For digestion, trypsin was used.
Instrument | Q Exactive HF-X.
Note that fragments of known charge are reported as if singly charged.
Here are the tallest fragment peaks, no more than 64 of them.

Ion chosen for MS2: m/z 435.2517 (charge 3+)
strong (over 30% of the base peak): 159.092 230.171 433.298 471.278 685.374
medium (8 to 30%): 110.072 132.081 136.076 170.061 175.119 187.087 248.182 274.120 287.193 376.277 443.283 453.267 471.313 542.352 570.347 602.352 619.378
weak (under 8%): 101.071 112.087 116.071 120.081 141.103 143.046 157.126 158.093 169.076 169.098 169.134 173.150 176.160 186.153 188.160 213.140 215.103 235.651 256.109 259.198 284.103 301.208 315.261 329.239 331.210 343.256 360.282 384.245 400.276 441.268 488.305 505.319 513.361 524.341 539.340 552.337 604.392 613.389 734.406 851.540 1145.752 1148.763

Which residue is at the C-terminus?
Lysine, symbol K.

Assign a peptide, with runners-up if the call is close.
[TMT6plex]-GPSVDWGK[TMT6plex]
Estimated confidence: confident, 99%

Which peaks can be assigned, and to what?
159.09 = imm(W), 215.10 = int. VD, 230.17 = cleaved tag, 259.20 = a1, 287.19 = b1, 376.28 = y1, 384.25 = b2, 433.30 = y2, 443.28 = a3, 453.27 = b3-18, 471.28 = b3, 542.35 = a4, 552.34 = b4-18, 570.35 = b4, 602.35 = y3-17, 619.38 = y3, 685.37 = b5, 734.41 = y4

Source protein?
UTP--glucose-1-phosphate uridylyltransferase (UGP2, Q16851), residues 70 to 77.

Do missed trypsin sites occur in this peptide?
Zero missed sites.

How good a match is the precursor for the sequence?
The calculated m/z is 435.2519, so the error is -0.4 ppm.